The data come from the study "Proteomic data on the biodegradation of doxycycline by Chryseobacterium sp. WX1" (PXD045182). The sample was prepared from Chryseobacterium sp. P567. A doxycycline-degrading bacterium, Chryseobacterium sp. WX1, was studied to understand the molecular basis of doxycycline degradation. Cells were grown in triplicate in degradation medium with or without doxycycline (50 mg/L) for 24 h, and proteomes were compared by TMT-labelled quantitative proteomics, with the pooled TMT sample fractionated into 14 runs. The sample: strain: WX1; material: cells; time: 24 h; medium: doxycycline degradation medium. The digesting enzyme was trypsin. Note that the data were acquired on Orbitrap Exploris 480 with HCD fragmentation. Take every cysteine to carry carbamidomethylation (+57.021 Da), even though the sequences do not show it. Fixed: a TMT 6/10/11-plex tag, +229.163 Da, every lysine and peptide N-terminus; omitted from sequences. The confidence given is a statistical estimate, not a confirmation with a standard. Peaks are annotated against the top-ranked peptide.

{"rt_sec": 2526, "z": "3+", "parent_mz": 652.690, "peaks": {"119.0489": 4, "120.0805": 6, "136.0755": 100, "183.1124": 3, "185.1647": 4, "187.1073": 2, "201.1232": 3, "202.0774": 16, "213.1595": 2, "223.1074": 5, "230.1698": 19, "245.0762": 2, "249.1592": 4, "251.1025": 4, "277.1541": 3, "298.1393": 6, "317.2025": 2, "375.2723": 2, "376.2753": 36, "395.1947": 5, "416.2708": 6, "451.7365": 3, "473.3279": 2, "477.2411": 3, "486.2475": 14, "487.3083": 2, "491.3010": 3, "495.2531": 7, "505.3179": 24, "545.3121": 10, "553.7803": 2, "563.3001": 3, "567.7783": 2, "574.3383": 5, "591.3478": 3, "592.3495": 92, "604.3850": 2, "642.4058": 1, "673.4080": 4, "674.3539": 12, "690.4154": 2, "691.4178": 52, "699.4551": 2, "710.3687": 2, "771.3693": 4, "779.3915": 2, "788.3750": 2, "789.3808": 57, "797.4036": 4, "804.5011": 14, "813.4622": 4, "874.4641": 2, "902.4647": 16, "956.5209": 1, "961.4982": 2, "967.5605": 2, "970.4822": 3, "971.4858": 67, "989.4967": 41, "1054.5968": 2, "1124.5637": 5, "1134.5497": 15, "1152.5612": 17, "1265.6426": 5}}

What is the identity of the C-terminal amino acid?
K, that is, lysine.

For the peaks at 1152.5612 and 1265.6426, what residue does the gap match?
The difference is 113.0814, which corresponds to leucine or isoleucine (L/I), residue mass 113.0841.

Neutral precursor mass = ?
Neutral mass = 3 × (m/z − 1.00728) = 1955.048 Da.

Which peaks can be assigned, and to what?
Imm-Y = 136.0755 | y3 = 592.3495 | b7-H2O = 971.4858 | b5 = 789.3808 | y4 = 691.4178 | b7 = 989.4967 | y1 = 376.2753 | y2 = 505.3179 | cleaved tag = 230.1698 | b8 = 1152.5612 | b6 = 902.4647 | b8-H2O = 1134.5497 | y5 = 804.5011 | b4 = 674.3539 | b3 = 545.3121 | b2 = 416.2708 | a8 = 1124.5637 | b9 = 1265.6426 | y3-H2O = 574.3383 | int. SY-CO = 223.1074 | int. LV-CO = 185.1647 | int. YL-CO = 249.1592 | b5-H2O = 771.3693 | y4-H2O = 673.4080 | int. SY = 251.1025 | int. YL = 277.1541 | int. LS-H2O = 183.1124 | int. LS = 201.1232 | int. ED = 245.0762 | y2-H2O = 487.3083 | a7 = 961.4982 | int. VS = 187.1073 | b1 = 317.2025 | y6 = 967.5605 | y7 = 1054.5968 | int. LV = 213.1595

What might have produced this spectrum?
SVEEDLSYLVSEK (0.99)

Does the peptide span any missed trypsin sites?
There are none.

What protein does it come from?
DUF4421 domain-containing protein (EU348_14185, A0A411DPH8, Chryseobacterium indologenes), residues 30 to 42.

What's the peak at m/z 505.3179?
m/z 505.3179 represents y2, namely the last 2 residues (EK), charge 1+.